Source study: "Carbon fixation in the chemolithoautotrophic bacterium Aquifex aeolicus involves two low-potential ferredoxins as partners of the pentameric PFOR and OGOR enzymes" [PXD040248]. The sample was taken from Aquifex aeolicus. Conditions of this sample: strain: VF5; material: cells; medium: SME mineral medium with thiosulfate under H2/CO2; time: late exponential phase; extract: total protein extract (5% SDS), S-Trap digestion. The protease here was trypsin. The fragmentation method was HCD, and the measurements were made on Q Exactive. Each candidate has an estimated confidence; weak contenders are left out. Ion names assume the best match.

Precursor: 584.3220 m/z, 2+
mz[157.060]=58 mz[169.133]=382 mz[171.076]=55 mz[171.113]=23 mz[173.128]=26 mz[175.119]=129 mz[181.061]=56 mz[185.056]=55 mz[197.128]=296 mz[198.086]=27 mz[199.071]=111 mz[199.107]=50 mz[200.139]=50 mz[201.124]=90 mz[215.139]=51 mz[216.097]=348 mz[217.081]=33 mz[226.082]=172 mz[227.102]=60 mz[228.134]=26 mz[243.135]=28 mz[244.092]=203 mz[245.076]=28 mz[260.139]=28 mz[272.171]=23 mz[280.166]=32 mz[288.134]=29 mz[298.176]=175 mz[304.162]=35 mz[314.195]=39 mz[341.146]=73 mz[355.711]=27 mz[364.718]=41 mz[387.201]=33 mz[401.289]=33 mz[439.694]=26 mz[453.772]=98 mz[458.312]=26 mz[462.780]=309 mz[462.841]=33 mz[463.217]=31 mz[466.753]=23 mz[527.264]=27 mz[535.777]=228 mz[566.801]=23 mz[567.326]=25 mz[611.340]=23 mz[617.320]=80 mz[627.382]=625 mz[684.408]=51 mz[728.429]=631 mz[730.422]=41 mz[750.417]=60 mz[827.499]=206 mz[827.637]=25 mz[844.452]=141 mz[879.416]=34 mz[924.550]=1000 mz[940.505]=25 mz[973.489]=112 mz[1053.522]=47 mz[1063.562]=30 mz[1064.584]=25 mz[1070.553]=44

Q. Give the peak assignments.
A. y(1) +R = 175.119 | y(3) +LI = 401.289 | y(5) +PE = 627.382 | y(5)²⁺ = 314.195 | y(6) +T = 728.429 | y(6)²⁺ = 364.718 | y(7) +V = 827.499 | y(8) +P = 924.550 | y(8)²⁺ = 462.780 | b(2) +NE = 244.092 | b(3) +P = 341.146 | y(6)-H2O²⁺ = 355.711 | y(8)-H2O²⁺ = 453.772 | b(2)-H2O = 226.082 | a(2) = 216.097 | int. PV-CO = 169.133 | int. TP-CO = 171.113 | int. VT-CO = 173.128 | int. PV = 197.128 | int. TP = 199.107 | int. VT = 201.124 | int. EL-CO = 215.139 | int. EP = 227.102 | int. EL = 243.135 | int. PVT-H2O = 280.166 | int. PVT = 298.176

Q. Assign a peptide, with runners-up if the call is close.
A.
* NEPVTPELIR | 99%